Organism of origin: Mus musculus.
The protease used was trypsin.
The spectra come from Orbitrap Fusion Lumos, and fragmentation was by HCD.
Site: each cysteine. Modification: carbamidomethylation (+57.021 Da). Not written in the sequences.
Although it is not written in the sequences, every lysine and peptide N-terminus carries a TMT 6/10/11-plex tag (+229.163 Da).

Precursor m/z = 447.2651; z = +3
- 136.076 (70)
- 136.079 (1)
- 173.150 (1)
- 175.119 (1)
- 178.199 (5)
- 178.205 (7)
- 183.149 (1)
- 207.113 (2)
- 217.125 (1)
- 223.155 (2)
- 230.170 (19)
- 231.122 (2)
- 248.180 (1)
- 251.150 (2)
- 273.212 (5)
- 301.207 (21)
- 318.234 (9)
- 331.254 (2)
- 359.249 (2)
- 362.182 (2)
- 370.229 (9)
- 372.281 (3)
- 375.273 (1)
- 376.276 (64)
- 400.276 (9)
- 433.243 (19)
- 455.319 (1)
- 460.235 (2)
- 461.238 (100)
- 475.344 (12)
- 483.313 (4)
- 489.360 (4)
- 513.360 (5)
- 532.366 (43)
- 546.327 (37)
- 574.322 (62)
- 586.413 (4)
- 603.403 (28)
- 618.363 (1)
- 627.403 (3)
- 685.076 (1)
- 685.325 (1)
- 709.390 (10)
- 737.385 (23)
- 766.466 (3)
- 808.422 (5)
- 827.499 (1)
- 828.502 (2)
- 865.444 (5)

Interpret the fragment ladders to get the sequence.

The precursor, m/z 447.2651 with charge state 3+, has neutral mass 1338.773 Da.

Beginning at water plus a proton (19.018), read the y ions from the C-terminus:
y1 376.276: +357.258 = K(+229.16)
y2 475.344: +99.068 = V
y3 532.366: +57.022 = G
y4 603.403: +71.037 = A
y5 766.466: +163.063 = Y
End of the y ladder to MH+: 573.31 = residues left unassigned

In the b series, reading runs from the N-terminus and begins at a proton (1.007):
b1 301.207: +300.200 = A with the terminal +229.16
b2 461.238: +160.031 = C(+57.02)
b3 574.322: +113.084 = L/I
b4 737.385: +163.063 = Y
b5 808.422: +71.037 = A
b6 865.444: +57.022 = G
How far from the last b ion to MH+ minus water? 456.33 = tentatively K(+229.16) + V, order unknown

Peptide: ACLYAGVK | calculated mass: 1338.774 Da. Caveat: nothing in these steps tells L from I.

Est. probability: 99%
Fragment matches: 461.24 = b2, 136.08 = imm. Y, 376.28 = y1, 574.32 = b3, 532.37 = y3, 546.33 = a3, 603.40 = y4, 737.39 = b4, 301.21 = b1, 230.17 = intact tag, 433.24 = a2, 475.34 = y2, 709.39 = a4, 865.44 = b6, 273.21 = a1, 808.42 = b5, 766.47 = y5, 359.25 = y1-NH3